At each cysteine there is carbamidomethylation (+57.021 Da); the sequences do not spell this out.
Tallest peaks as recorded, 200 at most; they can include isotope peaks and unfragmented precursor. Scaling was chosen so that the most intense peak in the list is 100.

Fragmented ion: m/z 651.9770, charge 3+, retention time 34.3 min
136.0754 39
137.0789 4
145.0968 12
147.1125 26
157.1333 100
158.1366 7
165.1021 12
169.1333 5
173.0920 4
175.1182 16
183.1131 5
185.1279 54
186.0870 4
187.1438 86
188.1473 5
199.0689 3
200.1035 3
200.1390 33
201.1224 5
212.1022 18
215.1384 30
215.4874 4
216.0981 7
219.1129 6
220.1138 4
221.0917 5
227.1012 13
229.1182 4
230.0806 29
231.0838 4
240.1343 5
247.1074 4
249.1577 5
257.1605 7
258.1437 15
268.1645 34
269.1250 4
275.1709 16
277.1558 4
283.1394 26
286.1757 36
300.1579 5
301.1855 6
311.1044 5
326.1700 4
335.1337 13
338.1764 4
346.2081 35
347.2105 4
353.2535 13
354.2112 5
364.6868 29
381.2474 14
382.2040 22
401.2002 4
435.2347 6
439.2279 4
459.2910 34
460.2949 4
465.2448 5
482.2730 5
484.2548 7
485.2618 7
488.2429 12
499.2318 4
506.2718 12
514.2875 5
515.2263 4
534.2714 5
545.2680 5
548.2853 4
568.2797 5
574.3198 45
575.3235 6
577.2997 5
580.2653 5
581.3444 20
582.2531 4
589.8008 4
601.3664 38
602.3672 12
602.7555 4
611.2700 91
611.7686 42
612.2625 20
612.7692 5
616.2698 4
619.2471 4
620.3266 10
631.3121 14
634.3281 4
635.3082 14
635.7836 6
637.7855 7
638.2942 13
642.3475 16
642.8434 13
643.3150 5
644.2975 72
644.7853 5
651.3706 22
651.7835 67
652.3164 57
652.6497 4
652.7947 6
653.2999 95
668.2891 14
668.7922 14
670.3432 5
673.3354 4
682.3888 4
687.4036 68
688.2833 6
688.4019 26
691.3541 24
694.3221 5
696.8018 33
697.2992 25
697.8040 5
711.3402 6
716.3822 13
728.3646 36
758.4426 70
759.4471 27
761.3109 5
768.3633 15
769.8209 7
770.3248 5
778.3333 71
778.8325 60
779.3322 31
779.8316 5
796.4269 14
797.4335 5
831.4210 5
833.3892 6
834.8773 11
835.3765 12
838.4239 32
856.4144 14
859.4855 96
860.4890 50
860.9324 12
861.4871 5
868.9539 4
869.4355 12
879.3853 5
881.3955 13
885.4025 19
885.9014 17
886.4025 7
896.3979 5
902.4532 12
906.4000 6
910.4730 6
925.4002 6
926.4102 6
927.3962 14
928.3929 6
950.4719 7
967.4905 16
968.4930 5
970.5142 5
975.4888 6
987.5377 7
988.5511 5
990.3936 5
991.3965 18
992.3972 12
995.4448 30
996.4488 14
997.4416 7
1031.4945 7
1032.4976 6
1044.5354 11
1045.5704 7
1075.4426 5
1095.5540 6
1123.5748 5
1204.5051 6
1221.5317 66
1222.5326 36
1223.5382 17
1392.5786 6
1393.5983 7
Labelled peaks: 147.11 is y1+ +K, 435.23 is y3+ +CK, 506.27 is y4+ +A, 881.40 is y7+ +CTN, 995.44 is y8+ +N, 1221.53 is y10+ +PE, 611.27 is y10++, 668.29 is y11++ +N, 696.80 is y12++ +G, 778.33 is y13++ +Y, 834.88 is y14++ +I, 885.40 is y15++ +T, 185.13 is b2+ +AI, 286.18 is b3+ +T, 1204.51 is y10-NH3+, 602.76 is y10-NH3++, 688.28 is y12-NH3++, 769.82 is y13-NH3++, 268.16 is b3-H2O+, 381.25 is b4-H2O+, 157.13 is a2+, 269.13 is int. GNP, 335.13 is int. YGN, 136.08 is Imm-Y, 137.08 is Imm-Y 13C, 158.14 is a2+ 13C, 611.77 is y10++ 13C, 668.79 is y11++ 13C, 697.30 is y12++ 13C, 697.80 is y12++ 13C2, 770.32 is y13-NH3++ 13C, 778.83 is y13++ 13C, 779.33 is y13++ 13C2, 779.83 is y13++ 13C3, 835.38 is y14++ 13C, 885.90 is y15++ 13C, 886.40 is y15++ 13C2, 996.45 is y8+ 13C, 1222.53 is y10+ 13C, 1223.54 is y10+ 13C2
Peptide candidates: {"AITIYGNPENCTNACKK": "99%"}
Theoretical neutral mass: 1952.9084 Da | Intensity explained: 33% | Bonds covered: 11 of 16
Apparently also in the isolation window: AKPNAVTNNGQTALDIAQK, 3+, precursor 652.02. Ions: 200.14 is b2+, 275.17 is y2+, 346.21 is y3+, 459.29 is y4+, 482.27 is b5+, 574.32 is y5+, 682.39 is b7+, 687.40 is y6+, 758.44 is y7+, 796.43 is b8+, 859.49 is y8+, 910.47 is b9+, 967.49 is b10+, 1095.55 is b11+

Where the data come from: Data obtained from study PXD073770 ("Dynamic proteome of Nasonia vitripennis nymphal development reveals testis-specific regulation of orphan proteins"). Source species: Nasonia vitripennis. Enzyme: trypsin. Run on Q Exactive HF.